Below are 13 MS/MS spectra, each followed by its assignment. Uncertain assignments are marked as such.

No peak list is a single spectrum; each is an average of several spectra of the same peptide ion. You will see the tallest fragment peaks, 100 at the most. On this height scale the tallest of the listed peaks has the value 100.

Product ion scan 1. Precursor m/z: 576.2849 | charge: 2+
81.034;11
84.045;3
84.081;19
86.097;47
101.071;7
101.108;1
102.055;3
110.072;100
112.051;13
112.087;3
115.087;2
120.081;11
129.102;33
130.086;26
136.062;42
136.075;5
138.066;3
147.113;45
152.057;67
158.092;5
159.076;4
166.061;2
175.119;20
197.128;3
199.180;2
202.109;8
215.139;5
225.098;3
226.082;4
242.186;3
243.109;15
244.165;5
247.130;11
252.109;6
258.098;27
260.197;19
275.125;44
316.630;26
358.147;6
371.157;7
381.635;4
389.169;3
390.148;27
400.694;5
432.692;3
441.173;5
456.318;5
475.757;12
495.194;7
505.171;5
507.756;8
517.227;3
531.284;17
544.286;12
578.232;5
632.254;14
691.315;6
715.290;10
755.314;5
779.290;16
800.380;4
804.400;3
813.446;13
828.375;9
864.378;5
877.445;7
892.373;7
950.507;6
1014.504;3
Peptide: HHNQDM(+15.99)IIK, 0.99
Elemental formula: C48H78N16O15S | Monoisotopic mass: 1150.5553 Da | Stretches of unproven order: none
Peak labels: 84.045 (imm. Q-NH3), 84.081 (imm. K-NH3), 86.097 (imm. L/I), 101.071 (imm. Q), 101.108 (imm. K), 110.072 (imm. H), 129.102 (y1-H2O), 130.086 (y1-NH3), 147.113 (y1), 242.186 (y2-H2O), 243.109 (int. NQ), 247.130 (a2), 252.109 (int. HN), 260.197 (y2), 275.125 (b2), 316.630 (b5++), 371.157 (b3-H2O), 381.635 (b6-NH3++), 389.169 (b3), 390.148 (b6++), 456.318 (y4-CH4SO), 475.757 (y8-CH4SO++), 495.194 (int. HNQD), 505.171 (int. NQDM(+15.99)), 507.756 (y8++), 517.227 (b4), 544.286 (prec-CH4SO++), 632.254 (b5), 715.290 (b6-CH4SO), 779.290 (b6), 813.446 (y7-CH4SO), 828.375 (b7-CH4SO), 864.378 (a7), 877.445 (y7), 892.373 (b7), 950.507 (y8-CH4SO), 1014.504 (y8)

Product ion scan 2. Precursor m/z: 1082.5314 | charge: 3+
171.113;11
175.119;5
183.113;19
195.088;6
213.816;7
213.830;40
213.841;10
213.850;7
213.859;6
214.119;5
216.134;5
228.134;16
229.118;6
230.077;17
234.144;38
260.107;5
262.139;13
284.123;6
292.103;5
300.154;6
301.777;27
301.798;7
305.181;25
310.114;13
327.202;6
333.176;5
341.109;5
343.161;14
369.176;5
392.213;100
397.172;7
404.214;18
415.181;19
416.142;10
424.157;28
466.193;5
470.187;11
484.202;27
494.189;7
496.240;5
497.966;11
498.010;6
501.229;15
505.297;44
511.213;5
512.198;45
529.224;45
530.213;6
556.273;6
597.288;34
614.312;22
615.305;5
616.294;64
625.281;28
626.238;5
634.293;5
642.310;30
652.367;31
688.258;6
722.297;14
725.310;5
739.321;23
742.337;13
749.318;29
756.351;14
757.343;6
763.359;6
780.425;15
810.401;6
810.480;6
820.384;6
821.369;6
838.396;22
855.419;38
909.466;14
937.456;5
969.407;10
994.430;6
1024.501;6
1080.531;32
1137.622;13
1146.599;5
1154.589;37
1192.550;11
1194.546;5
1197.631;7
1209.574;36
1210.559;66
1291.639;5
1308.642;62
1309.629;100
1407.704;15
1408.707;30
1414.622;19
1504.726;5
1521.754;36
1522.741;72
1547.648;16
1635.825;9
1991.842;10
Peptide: HGPAAFLALRRSDNPLN(+0.98)GYSIC(+57.02)AFPDAADK, 0.75; or HGPAAFLALRRSDN(+0.98)PLNGYSIC(+57.02)AFPDAADK, 0.15
The peaks do not settle the modification site.
Peak labels for the first candidate: 195.088 (b2), 262.139 (y2), 333.176 (y3), 404.214 (y4), 501.229 (y5-H2O), 616.294 (y6), 763.359 (y7), 994.430 (y9), 1194.546 (y11), 1414.622 (y13)

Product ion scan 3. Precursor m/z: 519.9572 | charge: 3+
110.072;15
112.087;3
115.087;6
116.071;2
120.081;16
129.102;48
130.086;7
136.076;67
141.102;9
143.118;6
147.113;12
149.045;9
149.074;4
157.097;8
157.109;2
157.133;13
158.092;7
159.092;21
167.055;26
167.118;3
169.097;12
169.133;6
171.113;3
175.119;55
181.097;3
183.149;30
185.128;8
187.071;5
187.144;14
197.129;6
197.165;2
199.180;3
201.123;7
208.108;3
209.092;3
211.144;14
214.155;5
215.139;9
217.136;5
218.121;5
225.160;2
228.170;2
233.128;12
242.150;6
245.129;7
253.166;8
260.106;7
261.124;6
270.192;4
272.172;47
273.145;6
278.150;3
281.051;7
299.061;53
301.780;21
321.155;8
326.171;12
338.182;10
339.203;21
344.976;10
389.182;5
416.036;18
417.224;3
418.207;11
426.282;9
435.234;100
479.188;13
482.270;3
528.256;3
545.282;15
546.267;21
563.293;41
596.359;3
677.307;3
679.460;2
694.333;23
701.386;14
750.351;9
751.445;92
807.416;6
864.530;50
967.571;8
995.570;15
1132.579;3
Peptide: GVLRPLDLMQPYR, 0.99
Elemental formula: C70H116N20O18S | Monoisotopic mass: 1556.8497 Da | Stretches of unproven order: G1-V2, L3-R4, P5-D7
Peak labels: 112.087 (imm. R-NH3), 129.102 (a2), 136.076 (imm. Y), 157.097 (b2), 157.109 (y1-H2O), 158.092 (y1-NH3), 175.119 (y1), 183.149 (int. PL-CO), 211.144 (int. PL), 217.136 (int. LM-CO), 218.121 (y3++), 233.128 (int. PY-CO), 245.129 (int. LM), 253.166 (b5-H2O++), 260.106 (int. MQ), 261.124 (int. PY), 270.192 (int. LR), 321.155 (y2-NH3), 326.171 (int. PLD), 338.182 (y2), 389.182 (int. QPY), 417.224 (y3-H2O), 418.207 (y3-NH3), 426.282 (b4), 435.234 (y3), 482.270 (int. RPLD), 545.282 (y4-H2O), 546.267 (y4-NH3), 563.293 (y4), 677.307 (y5-NH3), 694.333 (y5), 701.386 (y11++), 751.445 (b7), 807.416 (y6), 864.530 (b8), 967.571 (a9), 995.570 (b9), 1132.579 (y9)

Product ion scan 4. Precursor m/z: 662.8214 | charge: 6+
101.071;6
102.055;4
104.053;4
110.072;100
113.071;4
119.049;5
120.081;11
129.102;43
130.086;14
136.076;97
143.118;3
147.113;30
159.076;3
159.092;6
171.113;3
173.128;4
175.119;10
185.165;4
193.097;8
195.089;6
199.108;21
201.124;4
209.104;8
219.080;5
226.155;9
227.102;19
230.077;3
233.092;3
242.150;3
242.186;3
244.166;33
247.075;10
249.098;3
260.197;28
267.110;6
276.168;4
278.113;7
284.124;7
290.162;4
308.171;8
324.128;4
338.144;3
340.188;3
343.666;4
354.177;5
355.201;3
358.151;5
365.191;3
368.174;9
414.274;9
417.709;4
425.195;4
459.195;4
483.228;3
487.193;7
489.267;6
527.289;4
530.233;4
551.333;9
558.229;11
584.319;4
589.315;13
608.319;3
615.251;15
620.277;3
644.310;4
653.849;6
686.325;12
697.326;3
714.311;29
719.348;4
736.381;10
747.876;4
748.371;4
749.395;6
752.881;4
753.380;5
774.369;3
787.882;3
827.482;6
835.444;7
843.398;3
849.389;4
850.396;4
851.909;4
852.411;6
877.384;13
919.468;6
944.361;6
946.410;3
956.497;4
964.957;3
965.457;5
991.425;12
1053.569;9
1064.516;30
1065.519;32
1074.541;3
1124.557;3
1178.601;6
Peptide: GYEHAGVYNPEGVGGTHVMYVLHHADQPELYHGLPK, 0.90
Elemental formula: C180H259N49O52S | Monoisotopic mass: 3970.8849 Da | Stretches of unproven order: G1-H4, V7-Y8, P10-V18, M19-H23, H24-Q27, P28-E29, L30-Y31, G33-L34
Peak labels: 101.071 (imm. Q), 102.055 (imm. E), 104.053 (imm. M), 110.072 (imm. H), 129.102 (y1-H2O), 130.086 (y1-NH3), 136.076 (imm. Y), 143.118 (int. GL-CO), 147.113 (y1), 159.076 (int. GT), 171.113 (int. GL), 193.097 (a2), 195.089 (int. HG), 199.108 (int. PE-CO), 209.104 (int. HA), 226.155 (y2-H2O), 227.102 (int. PE), 244.166 (y2), 249.098 (int. EH-H2O), 267.110 (int. EH), 276.168 (y5++), 278.113 (int. YN), 284.124 (int. PEG), 308.171 (int. HGL), 324.128 (int. HAD), 338.144 (int. EHA), 340.188 (int. PEL), 358.151 (int. YHG), 365.191 (int. HAGV), 368.174 (int. HVM), 414.274 (y4), 459.195 (a4), 487.193 (b4), 527.289 (y9++), 530.233 (a5), 551.333 (y5), 558.229 (b5), 615.251 (b6), 697.326 (int. PELYHG), 752.881 (y13++), 753.380 (y13++ isotope), 827.482 (y7), 849.389 (a8), 850.396 (a8 isotope), 877.384 (b8), 991.425 (b9), 1053.569 (y9), 1074.541 (y18++)

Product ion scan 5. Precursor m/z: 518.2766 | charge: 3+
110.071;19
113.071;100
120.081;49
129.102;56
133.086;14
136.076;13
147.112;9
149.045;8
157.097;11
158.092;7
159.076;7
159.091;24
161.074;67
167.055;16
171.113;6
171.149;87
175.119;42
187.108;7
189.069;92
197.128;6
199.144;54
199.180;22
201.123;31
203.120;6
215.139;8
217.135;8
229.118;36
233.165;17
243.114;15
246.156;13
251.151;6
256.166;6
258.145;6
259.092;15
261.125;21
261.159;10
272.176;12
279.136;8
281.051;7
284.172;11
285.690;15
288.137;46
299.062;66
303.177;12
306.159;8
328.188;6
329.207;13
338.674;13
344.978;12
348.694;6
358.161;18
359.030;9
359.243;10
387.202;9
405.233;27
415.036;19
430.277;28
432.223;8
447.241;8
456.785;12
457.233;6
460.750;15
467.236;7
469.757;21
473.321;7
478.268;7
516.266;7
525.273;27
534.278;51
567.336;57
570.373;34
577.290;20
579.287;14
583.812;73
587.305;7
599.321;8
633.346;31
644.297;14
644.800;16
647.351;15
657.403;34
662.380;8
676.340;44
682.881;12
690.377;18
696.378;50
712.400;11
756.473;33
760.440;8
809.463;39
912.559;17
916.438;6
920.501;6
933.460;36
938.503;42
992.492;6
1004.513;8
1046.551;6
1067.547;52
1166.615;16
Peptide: GMVVVEELEHALAR, 0.99
Elemental formula: C67H113N19O21S | Monoisotopic mass: 1551.8079 Da | Stretches of unproven order: G1-M2
Peak labels: 110.071 (imm. H), 158.092 (y1-NH3), 161.074 (a2), 175.119 (y1), 189.069 (b2), 246.156 (y2), 256.166 (int. ALA), 284.172 (y5++), 288.137 (b3), 328.188 (int. VVE), 348.694 (y6++), 358.161 (int. VEE), 359.243 (y3), 387.202 (b4), 405.233 (y7++), 430.277 (y4), 457.233 (int. VVEE), 460.750 (y8-H2O++), 469.757 (y8++), 525.273 (y9-H2O++), 534.278 (y9++), 567.336 (y5), 583.812 (y10++), 633.346 (y11++), 682.881 (y12++), 696.378 (y6), 809.463 (y7), 920.501 (y8-H2O), 938.503 (y8), 1067.547 (y9), 1166.615 (y10)

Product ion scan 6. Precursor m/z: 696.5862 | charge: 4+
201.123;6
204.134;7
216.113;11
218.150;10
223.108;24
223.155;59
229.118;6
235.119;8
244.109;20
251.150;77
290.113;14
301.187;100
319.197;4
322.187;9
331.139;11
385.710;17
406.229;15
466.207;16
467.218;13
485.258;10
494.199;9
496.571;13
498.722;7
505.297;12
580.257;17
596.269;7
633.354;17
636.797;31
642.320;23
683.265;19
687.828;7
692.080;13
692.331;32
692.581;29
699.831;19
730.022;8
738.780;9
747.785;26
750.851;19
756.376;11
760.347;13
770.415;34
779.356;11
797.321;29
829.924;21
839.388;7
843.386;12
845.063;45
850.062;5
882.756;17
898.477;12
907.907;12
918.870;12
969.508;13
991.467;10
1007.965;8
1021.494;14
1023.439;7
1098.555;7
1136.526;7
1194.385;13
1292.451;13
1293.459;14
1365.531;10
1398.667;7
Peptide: HLTDEERDYIIN(+0.98)GQEAQHQVSTAK, 0.99
Elemental formula: C117H183N35O44 | Monoisotopic mass: 2782.3158 Da | Stretches of unproven order: T3-E5, E6-D8, A23-K24
Peak labels: 201.123 (y2-NH3), 218.150 (y2), 223.155 (a2), 229.118 (int. IN(+0.98)), 251.150 (b2), 301.187 (y3-H2O), 319.197 (y3), 385.710 (y7++), 406.229 (y4), 466.207 (int. EAQH), 485.258 (y9++), 498.722 (b8++), 505.297 (y5), 580.257 (b9++), 596.269 (b5), 633.354 (y6), 636.797 (b10++), 642.320 (y12++), 692.080 (prec-H2O++++), 692.331 (prec-NH3++++), 692.581 (prec-NH3++++ isotope), 699.831 (y13++), 730.022 (y19+++), 750.851 (b12++), 756.376 (y14++), 760.347 (b19+++), 770.415 (y7), 779.356 (b13++), 843.386 (b14++), 845.063 (y22+++), 882.756 (y23+++), 898.477 (y8), 907.907 (b15++), 969.508 (y9), 1021.494 (y18-NH3++), 1098.555 (y10), 1398.667 (y13)

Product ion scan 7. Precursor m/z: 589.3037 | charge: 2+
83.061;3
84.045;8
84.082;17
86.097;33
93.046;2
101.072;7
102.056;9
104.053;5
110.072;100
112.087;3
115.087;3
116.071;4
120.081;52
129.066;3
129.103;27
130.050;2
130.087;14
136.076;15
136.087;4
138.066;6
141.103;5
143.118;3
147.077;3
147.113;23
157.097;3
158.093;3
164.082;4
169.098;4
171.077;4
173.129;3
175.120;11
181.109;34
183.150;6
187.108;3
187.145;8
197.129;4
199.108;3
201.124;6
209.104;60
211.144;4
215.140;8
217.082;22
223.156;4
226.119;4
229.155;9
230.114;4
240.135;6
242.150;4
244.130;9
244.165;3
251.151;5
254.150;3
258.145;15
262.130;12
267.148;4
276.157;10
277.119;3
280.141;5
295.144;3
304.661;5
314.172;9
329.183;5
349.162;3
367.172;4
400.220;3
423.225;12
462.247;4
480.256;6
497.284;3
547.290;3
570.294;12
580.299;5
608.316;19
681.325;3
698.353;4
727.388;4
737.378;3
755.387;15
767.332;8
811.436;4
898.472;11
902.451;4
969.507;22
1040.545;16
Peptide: HAASLQFFEK, 0.99
Elemental formula: C55H80N14O15 | Monoisotopic mass: 1176.5928 Da | Stretches of unproven order: none
Peak labels: 84.045 (imm. E-H2O), 84.082 (imm. K-NH3), 86.097 (imm. L/I), 101.072 (imm. Q), 102.056 (imm. E), 110.072 (imm. H), 120.081 (imm. F), 129.103 (y1-H2O), 130.087 (y1-NH3), 147.113 (y1), 173.129 (int. SL-CO), 181.109 (a2), 201.124 (int. SL), 209.104 (b2), 230.114 (int. AAS), 242.150 (int. LQ), 258.145 (y2-H2O), 262.130 (b3-H2O), 267.148 (int. FF-CO), 276.157 (y2), 277.119 (int. FE), 280.141 (b3), 295.144 (int. FF), 304.661 (b6++), 329.183 (int. SLQ), 349.162 (b4-H2O), 367.172 (b4), 400.220 (int. ASLQ), 423.225 (y3), 462.247 (b5-H2O), 480.256 (b5), 570.294 (y4), 580.299 (prec-H2O++), 608.316 (b6), 681.325 (y5-NH3), 698.353 (y5), 727.388 (a7), 737.378 (b7-H2O), 755.387 (b7), 811.436 (y6), 898.472 (y7), 902.451 (b8), 969.507 (y8), 1040.545 (y9)

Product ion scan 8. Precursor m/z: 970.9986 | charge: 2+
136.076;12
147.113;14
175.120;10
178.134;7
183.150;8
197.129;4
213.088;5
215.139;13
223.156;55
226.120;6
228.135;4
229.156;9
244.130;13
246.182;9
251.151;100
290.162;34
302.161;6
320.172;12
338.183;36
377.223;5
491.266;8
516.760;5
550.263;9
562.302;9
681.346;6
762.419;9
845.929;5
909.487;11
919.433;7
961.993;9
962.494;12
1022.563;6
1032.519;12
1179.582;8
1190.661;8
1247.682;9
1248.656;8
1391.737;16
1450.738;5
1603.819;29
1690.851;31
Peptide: HLSPDGSGPALFSLANMVK, 0.99
Elemental formula: C86H137N23O26S | Monoisotopic mass: 1939.9826 Da | Stretches of unproven order: H1-L2, P4-D5, G6-S7, P9-A10, S13-L14
Peak labels: 147.113 (y1), 213.088 (int. PD), 223.156 (a2), 226.120 (int. GPA), 229.156 (y2-NH3), 246.182 (y2), 251.151 (b2), 320.172 (b3-H2O), 338.183 (b3), 377.223 (y3), 491.266 (y4), 516.760 (b11++), 550.263 (b5), 562.302 (y5), 681.346 (b14-H2O++), 762.419 (y7), 845.929 (y17++), 909.487 (y8), 919.433 (b10), 961.993 (prec-H2O++), 962.494 (prec-NH3++), 1022.563 (y9), 1032.519 (b11), 1179.582 (b12), 1190.661 (y11), 1247.682 (y12), 1391.737 (y14), 1450.738 (b15), 1603.819 (y16), 1690.851 (y17)

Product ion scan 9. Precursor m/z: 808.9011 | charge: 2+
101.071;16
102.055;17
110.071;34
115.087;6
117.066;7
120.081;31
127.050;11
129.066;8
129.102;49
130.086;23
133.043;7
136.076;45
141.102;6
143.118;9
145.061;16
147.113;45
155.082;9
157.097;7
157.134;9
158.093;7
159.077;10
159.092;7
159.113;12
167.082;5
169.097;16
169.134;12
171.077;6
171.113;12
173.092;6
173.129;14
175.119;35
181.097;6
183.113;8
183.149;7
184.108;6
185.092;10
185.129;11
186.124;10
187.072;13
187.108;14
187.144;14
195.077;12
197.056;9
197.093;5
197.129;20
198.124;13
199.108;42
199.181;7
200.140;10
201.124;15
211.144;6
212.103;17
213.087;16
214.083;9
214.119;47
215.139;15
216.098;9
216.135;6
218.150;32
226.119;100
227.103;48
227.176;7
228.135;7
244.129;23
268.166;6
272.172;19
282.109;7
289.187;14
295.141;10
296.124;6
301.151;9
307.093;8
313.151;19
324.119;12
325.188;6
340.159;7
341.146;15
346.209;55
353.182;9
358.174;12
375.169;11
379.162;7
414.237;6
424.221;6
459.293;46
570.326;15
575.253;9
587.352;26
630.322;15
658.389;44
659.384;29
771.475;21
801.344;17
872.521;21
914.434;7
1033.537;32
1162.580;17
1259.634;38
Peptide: GSVN(+0.98)PEC(+57.02)TLAQLGAAK, 0.95
Elemental formula: C67H113N19O25S | Monoisotopic mass: 1615.7876 Da | Stretches of unproven order: G1-S2, N4-C7
Peak labels: 101.071 (imm. Q), 102.055 (imm. E), 117.066 (a2), 127.050 (b2-H2O), 129.102 (y1-H2O), 130.086 (y1-NH3), 133.043 (imm. C(cam)), 145.061 (b2), 147.113 (y1), 200.140 (y2-H2O), 201.124 (y2-NH3), 216.135 (a3), 218.150 (y2), 226.119 (b3-H2O), 244.129 (b3), 289.187 (y3), 341.146 (b4-H2O), 346.209 (y4), 375.169 (int. C(+57.02)TL), 414.237 (int. TLAQ), 459.293 (y5), 570.326 (y6-NH3), 587.352 (y6), 658.389 (y7), 659.384 (y7 isotope), 771.475 (y8), 872.521 (y9)

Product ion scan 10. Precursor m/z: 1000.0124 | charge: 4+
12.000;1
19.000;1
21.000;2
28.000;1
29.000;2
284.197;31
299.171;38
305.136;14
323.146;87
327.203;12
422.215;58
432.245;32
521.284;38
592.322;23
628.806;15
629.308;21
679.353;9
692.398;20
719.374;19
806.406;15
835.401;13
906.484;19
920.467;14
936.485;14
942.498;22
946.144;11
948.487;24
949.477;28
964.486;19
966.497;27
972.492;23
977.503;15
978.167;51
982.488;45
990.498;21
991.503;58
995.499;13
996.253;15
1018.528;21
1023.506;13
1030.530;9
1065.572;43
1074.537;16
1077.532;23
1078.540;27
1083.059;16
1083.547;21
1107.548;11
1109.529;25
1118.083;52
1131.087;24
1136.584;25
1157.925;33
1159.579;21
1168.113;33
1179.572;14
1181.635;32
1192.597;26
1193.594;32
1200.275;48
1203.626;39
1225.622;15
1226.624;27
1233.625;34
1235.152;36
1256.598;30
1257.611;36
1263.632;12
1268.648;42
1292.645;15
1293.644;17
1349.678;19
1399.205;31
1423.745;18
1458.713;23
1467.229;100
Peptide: GHQVVASSSLVPHNDPTLLFTNAGMNQFKDVFLGLDK, 0.99
Elemental formula: C179H278N48O54S | Monoisotopic mass: 3996.0204 Da | Stretches of unproven order: G1-Q3, S8-L10, P12-H13, P16-L18, L19-F20, T21-A23, G24-M25, N26-Q27, F28-K29, D30-V31, F32-L33, G34-K37
Peak labels: 284.197 (int. LGL), 305.136 (b3-H2O), 323.146 (b3), 327.203 (int. QVV), 422.215 (b4), 432.245 (y4), 521.284 (b5), 592.322 (b6), 679.353 (b7), 692.398 (y6), 806.406 (y14++), 835.401 (b9-H2O), 906.484 (y8), 920.467 (b18++), 948.487 (b10-H2O), 949.477 (y17++), 966.497 (b10), 978.167 (y26+++), 995.499 (prec-H2O++++), 1065.572 (b11), 1159.579 (y32+++), 1181.635 (y10), 1192.597 (y33+++), 1193.594 (b23++), 1225.622 (y34+++), 1226.624 (y22-NH3++), 1235.152 (y22++), 1292.645 (y23++), 1349.678 (y24++), 1423.745 (y12)

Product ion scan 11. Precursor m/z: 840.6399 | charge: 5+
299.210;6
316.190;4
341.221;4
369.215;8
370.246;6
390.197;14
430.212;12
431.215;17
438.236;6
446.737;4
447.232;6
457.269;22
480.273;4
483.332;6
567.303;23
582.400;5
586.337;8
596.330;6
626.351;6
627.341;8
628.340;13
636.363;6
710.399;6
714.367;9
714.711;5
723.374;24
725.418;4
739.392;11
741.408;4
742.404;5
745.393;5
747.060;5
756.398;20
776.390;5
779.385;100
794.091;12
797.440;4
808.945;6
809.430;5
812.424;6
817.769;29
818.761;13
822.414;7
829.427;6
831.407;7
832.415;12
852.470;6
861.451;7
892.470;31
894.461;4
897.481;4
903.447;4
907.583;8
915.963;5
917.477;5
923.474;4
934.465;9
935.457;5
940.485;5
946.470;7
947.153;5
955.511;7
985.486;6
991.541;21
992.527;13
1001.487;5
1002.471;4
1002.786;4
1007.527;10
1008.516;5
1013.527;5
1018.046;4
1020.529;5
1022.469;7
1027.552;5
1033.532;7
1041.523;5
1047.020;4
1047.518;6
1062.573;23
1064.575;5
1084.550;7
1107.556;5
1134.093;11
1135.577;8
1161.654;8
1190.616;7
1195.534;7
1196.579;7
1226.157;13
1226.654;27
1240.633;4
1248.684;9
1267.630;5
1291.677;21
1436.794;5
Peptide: GKLAIVIDDFGYRPHN(+0.98)ENQVLAMPSAISVAVLPDSPHAR, 0.50; or GKLAIVIDDFGYRPHNEN(+0.98)QVLAMPSAISVAVLPDSPHAR, 0.40
The peaks do not settle the modification site.
Peak labels for the first candidate: 299.210 (b3), 341.221 (int. QVL), 369.215 (int. PSAI), 370.246 (b4), 390.197 (y7++), 446.737 (y8++), 480.273 (y4), 483.332 (b5), 567.303 (y5), 582.400 (b6), 779.385 (y7), 808.945 (y16++), 892.470 (y8), 991.541 (y9), 1013.527 (b28+++), 1062.573 (y10), 1161.654 (y11), 1226.654 (b22++), 1240.633 (b35+++), 1248.684 (y12)

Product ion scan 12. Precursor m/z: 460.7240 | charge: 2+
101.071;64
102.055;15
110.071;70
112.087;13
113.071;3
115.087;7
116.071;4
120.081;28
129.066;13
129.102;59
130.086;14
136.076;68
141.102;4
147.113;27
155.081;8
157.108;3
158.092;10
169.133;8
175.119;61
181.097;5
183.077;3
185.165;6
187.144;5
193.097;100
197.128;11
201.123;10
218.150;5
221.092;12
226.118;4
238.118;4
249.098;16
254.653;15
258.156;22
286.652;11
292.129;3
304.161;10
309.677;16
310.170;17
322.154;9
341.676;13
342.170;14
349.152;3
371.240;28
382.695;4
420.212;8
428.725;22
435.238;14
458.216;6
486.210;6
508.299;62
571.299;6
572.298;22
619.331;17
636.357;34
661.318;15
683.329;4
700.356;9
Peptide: GYQHIM(+15.99)R, 0.99
Elemental formula: C39H61N13O11S | Monoisotopic mass: 919.4334 Da | Stretches of unproven order: G1-Y2
Peak labels: 101.071 (imm. Q), 110.071 (imm. H), 112.087 (imm. R-NH3), 136.076 (imm. Y), 157.108 (y1-H2O), 158.092 (y1-NH3), 175.119 (y1), 193.097 (a2), 221.092 (b2), 254.653 (y4-CH4SO++), 258.156 (y2-CH4SO), 286.652 (y4++), 322.154 (y2), 342.170 (y5-NH3++), 349.152 (b3), 371.240 (y3-CH4SO), 428.725 (prec-CH4SO++), 435.238 (y3), 458.216 (a4), 486.210 (b4), 508.299 (y4-CH4SO), 572.298 (y4), 636.357 (y5-CH4SO), 683.329 (y5-NH3), 700.356 (y5)

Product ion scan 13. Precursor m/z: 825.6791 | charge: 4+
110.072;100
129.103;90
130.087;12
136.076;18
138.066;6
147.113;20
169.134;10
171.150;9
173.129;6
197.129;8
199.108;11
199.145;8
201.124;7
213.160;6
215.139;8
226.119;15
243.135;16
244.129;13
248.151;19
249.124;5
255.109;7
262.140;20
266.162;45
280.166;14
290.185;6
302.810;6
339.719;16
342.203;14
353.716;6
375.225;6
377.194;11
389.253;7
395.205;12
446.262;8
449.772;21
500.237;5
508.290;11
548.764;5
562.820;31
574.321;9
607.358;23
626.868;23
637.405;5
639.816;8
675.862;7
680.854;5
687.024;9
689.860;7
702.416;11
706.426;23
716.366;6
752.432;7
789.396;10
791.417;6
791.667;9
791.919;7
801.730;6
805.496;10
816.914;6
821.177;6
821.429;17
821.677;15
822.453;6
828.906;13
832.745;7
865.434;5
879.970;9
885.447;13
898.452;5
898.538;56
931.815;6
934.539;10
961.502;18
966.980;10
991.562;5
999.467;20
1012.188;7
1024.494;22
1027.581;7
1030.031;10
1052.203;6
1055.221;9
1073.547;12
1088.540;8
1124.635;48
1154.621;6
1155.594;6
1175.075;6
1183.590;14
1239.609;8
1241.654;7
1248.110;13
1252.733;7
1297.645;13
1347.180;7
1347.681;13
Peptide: HKELVVVEGYSHYDLYDKPEPVKQALDK, 0.99
Elemental formula: C151H231N37O46 | Monoisotopic mass: 3298.6874 Da | Stretches of unproven order: P21-V22
Peak labels: 110.072 (imm. H), 129.103 (y1-H2O), 130.087 (y1-NH3), 136.076 (imm. Y), 147.113 (y1), 169.134 (int. PV-CO), 171.150 (int. VV-CO), 197.129 (int. PV), 199.145 (int. VV), 213.160 (int. LV), 215.139 (int. EL-CO), 243.135 (int. EL), 244.129 (y2-H2O), 248.151 (b2-H2O), 262.140 (y2), 266.162 (b2), 342.203 (int. ELV), 353.716 (b6++), 375.225 (y3), 377.194 (b3-H2O), 395.205 (b3), 446.262 (y4), 449.772 (y8++), 508.290 (b4), 562.820 (y10++), 574.321 (y5), 607.358 (b5), 626.868 (y11++), 637.405 (int. PVKQAL), 675.862 (y12-NH3++), 680.854 (b12-H2O++), 687.024 (y17+++), 689.860 (b12++), 702.416 (y6), 706.426 (b6), 789.396 (y20+++), 791.417 (y27++++), 791.667 (y27++++ isotope), 791.919 (y27++++ 2nd isotope), 805.496 (b7), 821.177 (prec-H2O++++), 821.429 (prec-NH3++++), 821.677 (prec-NH3++++ isotope), 822.453 (y14++), 828.906 (b14++), 865.434 (y22+++), 879.970 (y15++), 885.447 (b15++), 898.452 (y23+++), 898.538 (y8), 934.539 (b8), 961.502 (y16++), 966.980 (b16++), 991.562 (b9), 1012.188 (y26+++), 1024.494 (b17++), 1027.581 (y9), 1030.031 (y17++), 1073.547 (y18++), 1088.540 (b18++), 1124.635 (y10), 1154.621 (b10), 1175.075 (y20-NH3++), 1183.590 (y20++), 1241.654 (b11), 1248.110 (y21++), 1252.733 (y11), 1297.645 (y22++), 1347.180 (y23++), 1347.681 (y23++ isotope)

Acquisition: Biological source: Escherichia coli. Fragmentation: HCD.